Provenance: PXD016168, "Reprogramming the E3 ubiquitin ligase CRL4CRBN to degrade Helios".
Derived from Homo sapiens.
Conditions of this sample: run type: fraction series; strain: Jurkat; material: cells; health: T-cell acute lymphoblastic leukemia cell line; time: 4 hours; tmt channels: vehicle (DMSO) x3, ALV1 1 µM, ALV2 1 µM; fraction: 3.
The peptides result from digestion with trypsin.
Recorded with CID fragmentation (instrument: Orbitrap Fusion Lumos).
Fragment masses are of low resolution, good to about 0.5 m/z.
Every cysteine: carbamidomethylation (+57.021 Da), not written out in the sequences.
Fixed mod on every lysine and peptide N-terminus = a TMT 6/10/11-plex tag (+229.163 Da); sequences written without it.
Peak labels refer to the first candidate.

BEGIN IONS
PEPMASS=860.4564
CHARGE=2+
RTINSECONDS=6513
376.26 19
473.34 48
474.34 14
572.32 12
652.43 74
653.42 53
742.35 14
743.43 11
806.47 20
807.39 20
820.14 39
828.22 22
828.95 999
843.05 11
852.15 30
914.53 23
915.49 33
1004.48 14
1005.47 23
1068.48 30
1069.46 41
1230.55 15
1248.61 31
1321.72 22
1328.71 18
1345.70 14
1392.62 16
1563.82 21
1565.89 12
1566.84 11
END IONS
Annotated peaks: y1 +K at 376.26, y3 +YL at 652.43, y5 +FD at 914.53, b5 at 806.47, b7 +FD at 1068.48
Likeliest peptide: VTM(ox)NDFDYLK (0.90)
Modifications: oxidation on M3
Chemical formula: C72[13C]8H124N14[15N]2O23S
Monoisotopic mass: 1718.8955 Da
Error: +1.6 ppm
Explained intensity: 10%
Bond coverage: 3 of 9
Measured neutral mass: 1718.898 Da